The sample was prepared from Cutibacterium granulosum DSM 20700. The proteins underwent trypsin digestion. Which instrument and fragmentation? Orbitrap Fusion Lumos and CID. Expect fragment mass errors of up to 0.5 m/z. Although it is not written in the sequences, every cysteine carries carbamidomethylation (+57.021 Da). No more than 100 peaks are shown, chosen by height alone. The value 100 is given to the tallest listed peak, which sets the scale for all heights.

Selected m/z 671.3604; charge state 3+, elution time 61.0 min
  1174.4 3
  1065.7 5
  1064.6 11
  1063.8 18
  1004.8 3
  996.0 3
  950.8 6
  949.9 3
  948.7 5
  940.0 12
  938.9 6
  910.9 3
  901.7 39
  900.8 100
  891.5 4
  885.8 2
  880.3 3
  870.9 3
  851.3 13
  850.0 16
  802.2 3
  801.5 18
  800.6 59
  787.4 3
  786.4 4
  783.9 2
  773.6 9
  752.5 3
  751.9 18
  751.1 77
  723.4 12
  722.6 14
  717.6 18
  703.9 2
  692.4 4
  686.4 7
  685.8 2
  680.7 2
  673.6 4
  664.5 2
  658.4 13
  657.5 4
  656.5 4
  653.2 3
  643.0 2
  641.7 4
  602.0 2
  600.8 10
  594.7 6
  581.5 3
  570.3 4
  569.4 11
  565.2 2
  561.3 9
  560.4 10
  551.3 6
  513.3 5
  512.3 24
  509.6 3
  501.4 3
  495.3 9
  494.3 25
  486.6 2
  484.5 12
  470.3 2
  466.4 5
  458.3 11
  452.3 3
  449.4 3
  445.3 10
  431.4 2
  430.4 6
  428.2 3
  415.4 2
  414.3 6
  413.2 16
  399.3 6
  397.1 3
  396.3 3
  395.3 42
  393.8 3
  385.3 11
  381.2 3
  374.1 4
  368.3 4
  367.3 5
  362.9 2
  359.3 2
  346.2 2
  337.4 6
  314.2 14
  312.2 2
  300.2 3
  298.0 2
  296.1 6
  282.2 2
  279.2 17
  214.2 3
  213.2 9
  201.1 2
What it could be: {"IVTVVGEPAEVLLHCYGR": "99%"}
Mods: only the fixed ones | Chemical formula: C90H146N24O26S | Calculated mass: 2011.0561 Da | Precursor error: +1.6 ppm | Bonds covered: 5 of 17 | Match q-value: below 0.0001
Marked peaks: 722.6 y12^2; 751.1 y13^2; 800.6 y14^2; 850.0 y15^2; 900.8 y16^2; 213.2 b2; 314.2 b3; 413.2 b4; 512.3 b5; 569.4 b6; 494.3 b5-H2O; 385.3 a4; 395.3 y3 or b4-H2O; 414.3 b4 iso1; 495.3 b5-H2O iso1; 513.3 b5 iso1; 570.3 b6 iso1